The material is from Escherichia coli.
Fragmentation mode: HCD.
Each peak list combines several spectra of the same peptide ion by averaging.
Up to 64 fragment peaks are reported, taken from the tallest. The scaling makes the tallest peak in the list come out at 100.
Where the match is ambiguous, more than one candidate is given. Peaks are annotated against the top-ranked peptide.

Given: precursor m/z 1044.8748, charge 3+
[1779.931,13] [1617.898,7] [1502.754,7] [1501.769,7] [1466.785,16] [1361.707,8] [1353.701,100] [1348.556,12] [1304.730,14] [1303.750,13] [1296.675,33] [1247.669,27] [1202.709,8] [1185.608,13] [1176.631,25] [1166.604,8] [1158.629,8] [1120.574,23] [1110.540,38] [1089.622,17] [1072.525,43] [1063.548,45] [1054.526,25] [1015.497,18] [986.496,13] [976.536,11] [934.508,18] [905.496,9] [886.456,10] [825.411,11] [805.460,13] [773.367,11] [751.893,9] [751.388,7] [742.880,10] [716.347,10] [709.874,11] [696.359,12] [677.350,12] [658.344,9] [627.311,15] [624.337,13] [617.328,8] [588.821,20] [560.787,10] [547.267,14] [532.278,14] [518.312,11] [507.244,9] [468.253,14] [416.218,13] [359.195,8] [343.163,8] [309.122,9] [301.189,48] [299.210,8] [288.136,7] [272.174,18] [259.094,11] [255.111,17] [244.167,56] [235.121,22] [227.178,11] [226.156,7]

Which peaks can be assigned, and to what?
- 301.189: y3
- 416.218: y4
- 658.344: y6
- 773.367: y7
- 886.456: y8
- 1015.497: y9
- 1072.525: y10
- 1185.608: y11
- 1353.701: y13
- 677.350: y13^2
- 1466.785: y14
- 235.121: b2
- 518.312: b5
- 805.460: b8
- 934.508: b9
- 1063.548: b10
- 532.278: b10^2
- 1176.631: b11
- 588.821: b11^2
- 1247.669: b12
- 624.337: b12^2
- 1361.707: b13
- 709.874: b14^2
- 1779.931: b17
- 1054.526: y10-18
- 1158.629: b11-18
- 1501.769: b15-18
- 1502.754: b15-17
- 751.388: b15-18^2
- 751.893: b15-17^2
- 825.411: b16-17^2
- 226.156: int(PK)
- 259.094: int(EE)
- 468.253: int(PAIGE)

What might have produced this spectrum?
HPLAVSSLEELANGTFLPAIGEIDELDPKG (confidence 0.99)

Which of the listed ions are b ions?
b2, b5, b8, b9, b10, b11, b12, b13, b14 and b17.

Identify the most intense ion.
At m/z 1353.701: y13, corresponding to the last 13 residues (PAIGEIDELDPKG), charge 1+.

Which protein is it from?
2-oxoglutarate dehydrogenase E1 component (sucA, P0AFG3), residues 784 to 813.